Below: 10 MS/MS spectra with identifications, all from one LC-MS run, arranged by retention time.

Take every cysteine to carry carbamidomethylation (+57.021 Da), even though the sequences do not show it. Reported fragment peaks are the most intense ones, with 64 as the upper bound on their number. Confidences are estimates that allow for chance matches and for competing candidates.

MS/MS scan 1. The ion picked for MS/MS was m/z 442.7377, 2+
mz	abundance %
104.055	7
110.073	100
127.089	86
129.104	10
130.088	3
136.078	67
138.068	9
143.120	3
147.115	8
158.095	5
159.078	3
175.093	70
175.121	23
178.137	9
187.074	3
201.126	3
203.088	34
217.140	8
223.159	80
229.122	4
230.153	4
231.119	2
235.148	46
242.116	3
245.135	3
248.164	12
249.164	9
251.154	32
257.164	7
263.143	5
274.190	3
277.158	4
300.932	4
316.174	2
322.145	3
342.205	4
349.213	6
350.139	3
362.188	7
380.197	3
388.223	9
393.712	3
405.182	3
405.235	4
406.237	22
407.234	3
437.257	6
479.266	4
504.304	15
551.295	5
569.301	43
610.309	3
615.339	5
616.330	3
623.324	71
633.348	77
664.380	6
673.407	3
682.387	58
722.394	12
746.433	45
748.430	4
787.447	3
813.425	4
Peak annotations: 147.12 (y1), 248.16 (y2), 349.21 (y3), 406.24 (y4), 569.30 (y5), 682.39 (y6), 813.43 (y7), 203.09 (b2), 316.17 (b3), 129.10 (y1-H2O), 130.09 (y1-NH3), 230.15 (y2-H2O), 388.22 (y4-H2O), 551.30 (y5-H2O), 664.38 (y6-H2O), 175.09 (a2), 322.15 (int YGT), 104.06 (imm. M), 136.08 (imm. Y)
Peptide matches:
1. AMLYGTTK | secure
Measured neutral mass: 883.461 Da; Residues the ladder does not order: none
Probably co-isolated: HIEVMVR (2+), giving 175.12 (y1), 251.15 (b2), 274.19 (y2), 380.20 (b3), 405.24 (y3), 479.27 (b4), 504.30 (y4), 610.31 (b5), 633.35 (y5), 746.43 (y6)

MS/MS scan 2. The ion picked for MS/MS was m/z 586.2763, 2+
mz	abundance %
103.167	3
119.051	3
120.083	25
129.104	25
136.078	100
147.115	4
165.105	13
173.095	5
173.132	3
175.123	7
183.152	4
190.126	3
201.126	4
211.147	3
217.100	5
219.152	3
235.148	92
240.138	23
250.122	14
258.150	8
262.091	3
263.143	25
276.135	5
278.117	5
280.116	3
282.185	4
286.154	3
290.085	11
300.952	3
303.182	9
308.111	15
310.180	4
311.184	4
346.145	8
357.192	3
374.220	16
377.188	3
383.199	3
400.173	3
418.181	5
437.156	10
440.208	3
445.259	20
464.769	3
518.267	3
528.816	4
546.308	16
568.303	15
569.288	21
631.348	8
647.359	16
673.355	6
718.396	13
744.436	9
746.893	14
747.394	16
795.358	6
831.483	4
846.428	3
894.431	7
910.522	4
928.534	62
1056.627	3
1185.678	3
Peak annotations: 147.12 (y1), 795.36 (y7), 894.43 (y8), 278.12 (b2), 377.19 (b3), 129.10 (y1-H2O), 258.15 (y2-H2O), 250.12 (a2), 120.08 (imm. F), 136.08 (imm. Y)
Peptide matches:
1. NYVADFADEK | probable
Measured neutral mass: 1170.538 Da; Residues the ladder does not order: N1-Y2, A4-E9
Probably co-isolated: YVFCEKPLATTAAGAR (3+), giving 175.12 (y1), 263.14 (b2), 303.18 (y3), 374.22 (y4), 445.26 (y5), 546.31 (y6), 647.36 (y7), 718.40 (y8), 831.48 (y9), 928.53 (y10), 1056.63 (y11), 1185.68 (y12)

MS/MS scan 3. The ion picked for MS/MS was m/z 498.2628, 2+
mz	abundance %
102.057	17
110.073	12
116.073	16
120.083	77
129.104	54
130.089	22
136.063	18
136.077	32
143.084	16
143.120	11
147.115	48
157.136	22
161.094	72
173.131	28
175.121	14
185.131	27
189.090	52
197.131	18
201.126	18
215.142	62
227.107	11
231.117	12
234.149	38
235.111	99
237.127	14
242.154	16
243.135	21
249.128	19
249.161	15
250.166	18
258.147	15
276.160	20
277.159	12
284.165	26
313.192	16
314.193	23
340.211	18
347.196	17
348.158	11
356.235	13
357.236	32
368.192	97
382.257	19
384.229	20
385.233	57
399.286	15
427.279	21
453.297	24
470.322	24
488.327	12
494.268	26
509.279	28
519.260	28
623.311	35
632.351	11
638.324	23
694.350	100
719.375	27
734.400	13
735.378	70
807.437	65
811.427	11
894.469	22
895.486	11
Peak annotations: 147.12 (y1), 276.16 (y2), 347.20 (y3), 494.27 (y4), 623.31 (y5), 694.35 (y6), 807.44 (y7), 894.47 (y8), 189.09 (b2), 129.10 (y1-H2O), 130.09 (y1-NH3), 258.15 (y2-H2O), 284.17 (b3-H2O), 161.09 (a2), 348.16 (int AEF), 102.06 (imm. E), 120.08 (imm. F)
Peptide matches:
1. TSLAEFAEK | secure
Measured neutral mass: 994.511 Da; Residues the ladder does not order: none

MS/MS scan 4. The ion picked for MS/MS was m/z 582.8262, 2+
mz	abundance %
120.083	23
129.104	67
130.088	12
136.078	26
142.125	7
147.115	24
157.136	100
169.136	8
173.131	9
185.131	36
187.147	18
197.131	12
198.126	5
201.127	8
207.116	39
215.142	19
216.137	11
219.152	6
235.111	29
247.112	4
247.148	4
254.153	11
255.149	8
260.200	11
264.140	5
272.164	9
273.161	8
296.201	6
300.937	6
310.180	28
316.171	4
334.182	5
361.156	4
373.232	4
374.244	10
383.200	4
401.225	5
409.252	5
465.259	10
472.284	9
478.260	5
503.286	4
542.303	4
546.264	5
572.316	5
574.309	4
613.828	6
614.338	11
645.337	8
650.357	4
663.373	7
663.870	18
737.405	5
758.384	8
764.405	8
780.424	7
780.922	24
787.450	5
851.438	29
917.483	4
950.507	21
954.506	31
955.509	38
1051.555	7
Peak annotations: 147.12 (y1), 260.20 (y2), 374.24 (y4), 503.29 (y5), 650.36 (y6), 764.41 (y7), 851.44 (y8), 950.51 (y9), 1051.56 (y10), 215.14 (b2), 129.10 (y1-H2O), 130.09 (y1-NH3), 197.13 (b2-H2O), 296.20 (b3-H2O), 645.34 (b6-NH3), 187.15 (a2), 574.31 (parent-NH3(2+)), 120.08 (imm. F)
Peptide matches:
1. LTVSNFEGGLK | secure
Measured neutral mass: 1163.638 Da; Residues the ladder does not order: none
Probably co-isolated: AISFVGSKPVGEYVYK (3+), giving 185.13 (b2), 272.16 (b3), 310.18 (y2), 409.25 (y3), 572.32 (y4), 758.38 (y6), 954.51 (y8)

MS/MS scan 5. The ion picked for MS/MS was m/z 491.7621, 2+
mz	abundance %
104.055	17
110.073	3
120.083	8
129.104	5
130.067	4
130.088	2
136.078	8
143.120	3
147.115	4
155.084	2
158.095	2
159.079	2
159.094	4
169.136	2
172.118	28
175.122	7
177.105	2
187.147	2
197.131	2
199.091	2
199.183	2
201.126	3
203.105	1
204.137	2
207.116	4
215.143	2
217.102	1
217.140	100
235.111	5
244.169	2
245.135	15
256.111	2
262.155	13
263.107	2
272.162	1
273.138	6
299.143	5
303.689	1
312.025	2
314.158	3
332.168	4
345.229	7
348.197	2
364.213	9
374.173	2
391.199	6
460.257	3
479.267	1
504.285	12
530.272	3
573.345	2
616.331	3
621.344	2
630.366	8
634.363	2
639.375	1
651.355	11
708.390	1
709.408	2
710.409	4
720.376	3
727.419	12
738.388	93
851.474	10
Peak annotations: 175.12 (y1), 262.16 (y2), 391.20 (y3), 504.29 (y4), 651.36 (y5), 738.39 (y6), 851.47 (y7), 245.14 (b2), 332.17 (b3), 158.10 (y1-NH3), 374.17 (y3-NH3), 720.38 (y6-H2O), 314.16 (b3-H2O), 217.14 (a2), 201.13 (int IS), 207.12 (int SF-CO), 217.10 (int SF-H2O), 235.11 (int SF), 348.20 (int ISF), 104.06 (imm. M), 120.08 (imm. F)
Peptide matches:
1. MISFIESR | secure
Measured neutral mass: 981.510 Da; Residues the ladder does not order: none

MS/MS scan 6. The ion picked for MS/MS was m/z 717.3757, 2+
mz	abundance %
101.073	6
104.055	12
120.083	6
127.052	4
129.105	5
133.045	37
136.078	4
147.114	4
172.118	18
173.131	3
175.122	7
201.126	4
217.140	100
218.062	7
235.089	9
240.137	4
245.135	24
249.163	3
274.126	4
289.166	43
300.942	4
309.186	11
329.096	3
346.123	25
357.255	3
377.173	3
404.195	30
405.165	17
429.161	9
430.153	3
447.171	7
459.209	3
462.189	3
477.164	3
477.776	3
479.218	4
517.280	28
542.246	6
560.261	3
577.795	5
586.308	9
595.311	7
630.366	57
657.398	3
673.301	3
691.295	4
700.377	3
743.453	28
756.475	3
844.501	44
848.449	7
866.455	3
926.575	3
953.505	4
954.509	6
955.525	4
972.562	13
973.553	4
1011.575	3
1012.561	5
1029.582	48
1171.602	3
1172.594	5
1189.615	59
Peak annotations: 175.12 (y1), 289.17 (y3), 404.20 (y4), 517.28 (y5), 630.37 (y6), 743.45 (y7), 844.50 (y8), 972.56 (y9), 1029.58 (y10), 1189.62 (y11), 595.31 (y11(2+)), 245.14 (b2), 405.17 (b3), 462.19 (b4), 691.30 (b6), 955.53 (y9-NH3), 477.78 (y9-H2O(2+)), 1011.58 (y10-H2O), 1012.56 (y10-NH3), 1171.60 (y11-H2O), 1172.59 (y11-NH3), 586.31 (y11-H2O(2+)), 217.14 (a2), 377.17 (a3), 218.06 (int CG), 274.13 (int IC), 346.12 (int CGQ), 447.17 (int CGQT), 459.21 (int ICGQ), 101.07 (imm. Q), 104.06 (imm. M), 133.05 (imm. C(cam))
Peptide matches:
1. MICGQTILIDGGR | secure
Measured neutral mass: 1432.737 Da; Residues the ladder does not order: M1-I2
Probably co-isolated: GTVCSLGDNDAMGLVGDKPLK (3+), giving 147.11 (y1), 357.26 (y3), 657.40 (y6), 756.48 (y7), 926.58 (y9)

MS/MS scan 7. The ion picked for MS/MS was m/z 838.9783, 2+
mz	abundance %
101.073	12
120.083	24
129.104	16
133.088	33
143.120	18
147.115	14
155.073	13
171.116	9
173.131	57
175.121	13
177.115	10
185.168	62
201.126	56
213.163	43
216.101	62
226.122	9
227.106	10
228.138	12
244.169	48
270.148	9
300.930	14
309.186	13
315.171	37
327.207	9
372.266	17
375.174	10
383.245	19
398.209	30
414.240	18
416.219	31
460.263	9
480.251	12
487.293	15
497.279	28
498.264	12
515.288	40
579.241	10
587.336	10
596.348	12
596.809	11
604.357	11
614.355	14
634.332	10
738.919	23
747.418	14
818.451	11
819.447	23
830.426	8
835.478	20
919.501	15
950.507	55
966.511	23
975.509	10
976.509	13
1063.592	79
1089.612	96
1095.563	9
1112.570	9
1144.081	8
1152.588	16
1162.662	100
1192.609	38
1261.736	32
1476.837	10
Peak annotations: 147.12 (y1), 244.17 (y2), 372.27 (y3), 835.48 (y7), 950.51 (y8), 1063.59 (y9), 1162.66 (y10), 1261.74 (y11), 1476.84 (y13), 738.92 (y13(2+)), 201.13 (b2), 416.22 (b4), 515.29 (b5), 614.36 (b6), 129.10 (y1-H2O), 818.45 (y7-NH3), 270.15 (b3-H2O), 398.21 (b4-H2O), 497.28 (b5-H2O), 498.26 (b5-NH3), 596.35 (b6-H2O), 173.13 (a2), 487.29 (a5), 216.10 (int SQ), 228.14 (int QV), 315.17 (int SQV), 327.21 (int QVV), 414.24 (int SQVV), 101.07 (imm. Q), 120.08 (imm. F)
Peptide matches:
1. SISQVVIDTTNFKPK | secure
Measured neutral mass: 1675.942 Da; Residues the ladder does not order: S1-I2, S3-Q4, T9-F12
Probably co-isolated: IVFSGQSHILNQPEFSQTSQIR (3+), giving 175.12 (y1), 213.16 (b2), 819.45 (y7), 966.51 (y8), 1095.56 (y9), 1192.61 (y10)

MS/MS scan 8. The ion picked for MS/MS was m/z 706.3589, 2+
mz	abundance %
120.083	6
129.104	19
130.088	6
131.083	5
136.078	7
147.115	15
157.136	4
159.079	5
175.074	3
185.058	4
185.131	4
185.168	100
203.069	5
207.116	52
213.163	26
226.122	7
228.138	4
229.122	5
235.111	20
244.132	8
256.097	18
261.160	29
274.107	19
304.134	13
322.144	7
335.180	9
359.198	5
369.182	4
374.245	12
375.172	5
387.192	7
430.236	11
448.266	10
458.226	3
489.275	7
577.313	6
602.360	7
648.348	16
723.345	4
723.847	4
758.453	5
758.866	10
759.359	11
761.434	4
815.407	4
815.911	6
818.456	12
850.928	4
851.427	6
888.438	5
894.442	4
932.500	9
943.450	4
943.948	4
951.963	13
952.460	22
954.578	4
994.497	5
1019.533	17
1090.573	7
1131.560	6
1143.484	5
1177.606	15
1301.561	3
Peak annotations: 147.12 (y1), 335.18 (y3), 448.27 (y4), 577.31 (y5), 648.35 (y6), 761.43 (y7), 818.46 (y8), 932.50 (y9), 1019.53 (y10), 1090.57 (y11), 1177.61 (y12), 235.11 (b2), 322.14 (b3), 129.10 (y1-H2O), 130.09 (y1-NH3), 304.13 (b3-H2O), 375.17 (b4-H2O), 207.12 (a2), 120.08 (imm. F)
Peptide matches:
1. SFSASNGIAELGMK | secure
Measured neutral mass: 1410.703 Da; Residues the ladder does not order: S1-F2, G12-M13

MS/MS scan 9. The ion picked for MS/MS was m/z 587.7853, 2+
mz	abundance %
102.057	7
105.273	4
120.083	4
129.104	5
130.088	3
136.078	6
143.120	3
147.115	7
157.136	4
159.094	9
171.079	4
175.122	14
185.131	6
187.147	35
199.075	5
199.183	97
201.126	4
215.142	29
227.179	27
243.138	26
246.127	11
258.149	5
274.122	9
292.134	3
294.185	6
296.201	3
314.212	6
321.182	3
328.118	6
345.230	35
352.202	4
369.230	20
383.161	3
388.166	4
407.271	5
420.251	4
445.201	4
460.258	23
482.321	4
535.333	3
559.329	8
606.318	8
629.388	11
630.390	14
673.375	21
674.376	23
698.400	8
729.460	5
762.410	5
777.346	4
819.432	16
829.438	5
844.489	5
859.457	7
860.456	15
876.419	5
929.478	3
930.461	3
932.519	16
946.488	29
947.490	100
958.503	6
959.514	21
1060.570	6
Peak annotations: 147.12 (y1), 294.19 (y2), 407.27 (y3), 535.33 (y4), 698.40 (y5), 829.44 (y6), 129.10 (y1-H2O), 130.09 (y1-NH3), 199.08 (b2-H2O), 328.12 (b3-H2O), 102.06 (a1), 120.08 (imm. F), 136.08 (imm. Y)
Peptide matches:
1. ESEMYQLFK | probable
Measured neutral mass: 1173.556 Da; Residues the ladder does not order: E1-E3

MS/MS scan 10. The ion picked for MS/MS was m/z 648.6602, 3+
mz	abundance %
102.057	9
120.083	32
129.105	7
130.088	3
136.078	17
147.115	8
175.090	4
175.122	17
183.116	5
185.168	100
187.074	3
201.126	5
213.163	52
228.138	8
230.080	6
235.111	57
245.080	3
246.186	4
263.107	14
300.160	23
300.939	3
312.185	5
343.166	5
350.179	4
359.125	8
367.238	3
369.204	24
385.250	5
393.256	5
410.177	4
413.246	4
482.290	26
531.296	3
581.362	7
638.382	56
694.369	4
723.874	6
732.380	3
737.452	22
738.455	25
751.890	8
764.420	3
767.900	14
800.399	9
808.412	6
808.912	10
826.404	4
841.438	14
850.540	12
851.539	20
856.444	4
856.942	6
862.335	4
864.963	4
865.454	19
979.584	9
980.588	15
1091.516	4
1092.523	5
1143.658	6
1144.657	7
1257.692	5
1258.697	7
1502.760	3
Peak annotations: 147.12 (y1), 246.19 (y2), 393.26 (y3), 732.38 (y12(2+)), 767.90 (y13(2+)), 841.44 (y14(2+)), 263.11 (b2), 410.18 (b3), 129.11 (y1-H2O), 130.09 (y1-NH3), 723.87 (y12-NH3(2+)), 235.11 (a2), 102.06 (imm. E), 120.08 (imm. F)
Peptide matches:
1. DFFAQNDKDVELEFVK | probable
Measured neutral mass: 1942.959 Da; Residues the ladder does not order: D1-F2, Q5-E13
Probably co-isolated: LVLNDENYELVGVLGHR (3+), giving 175.12 (y1), 213.16 (b2), 312.19 (y2), 369.20 (y3), 482.29 (y4), 581.36 (y5), 638.38 (y6), 737.45 (y7), 850.54 (y8), 979.58 (y9)

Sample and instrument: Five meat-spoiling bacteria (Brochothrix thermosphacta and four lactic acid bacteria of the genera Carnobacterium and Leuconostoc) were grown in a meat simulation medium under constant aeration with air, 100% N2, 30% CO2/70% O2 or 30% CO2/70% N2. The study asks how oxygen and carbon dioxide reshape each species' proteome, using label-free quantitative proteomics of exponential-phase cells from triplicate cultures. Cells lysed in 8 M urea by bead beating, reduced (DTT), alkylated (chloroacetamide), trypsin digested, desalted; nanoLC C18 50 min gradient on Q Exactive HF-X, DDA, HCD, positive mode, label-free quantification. Recorded for this sample: material: bacterial cells; medium: meat simulation medium; time: exponential growth phase. Protease used: trypsin. Instrument: Q Exactive HF-X, HCD.